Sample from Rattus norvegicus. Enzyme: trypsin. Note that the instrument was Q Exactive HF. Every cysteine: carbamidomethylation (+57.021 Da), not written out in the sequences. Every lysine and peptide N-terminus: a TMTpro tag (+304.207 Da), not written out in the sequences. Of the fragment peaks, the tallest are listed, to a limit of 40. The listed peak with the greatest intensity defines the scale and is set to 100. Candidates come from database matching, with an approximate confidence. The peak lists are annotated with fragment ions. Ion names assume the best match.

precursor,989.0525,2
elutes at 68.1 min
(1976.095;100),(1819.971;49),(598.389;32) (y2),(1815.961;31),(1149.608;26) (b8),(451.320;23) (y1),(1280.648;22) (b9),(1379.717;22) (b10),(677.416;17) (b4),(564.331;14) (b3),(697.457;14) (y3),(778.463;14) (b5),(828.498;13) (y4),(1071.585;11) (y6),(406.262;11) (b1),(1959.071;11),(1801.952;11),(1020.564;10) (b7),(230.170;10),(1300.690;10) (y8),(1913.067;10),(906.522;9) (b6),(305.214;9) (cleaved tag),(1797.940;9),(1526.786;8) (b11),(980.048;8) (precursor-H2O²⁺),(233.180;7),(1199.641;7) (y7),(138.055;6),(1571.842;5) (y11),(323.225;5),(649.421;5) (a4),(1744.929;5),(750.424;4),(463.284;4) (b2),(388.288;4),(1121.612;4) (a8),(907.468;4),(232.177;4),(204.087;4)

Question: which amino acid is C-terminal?
That is lysine (K).

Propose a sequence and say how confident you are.
* TGTLTQNEMVFK [confident]

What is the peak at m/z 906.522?
The m/z 906.522 peak is b6, meaning the first 6 residues (TGTLTQ), charge 1+.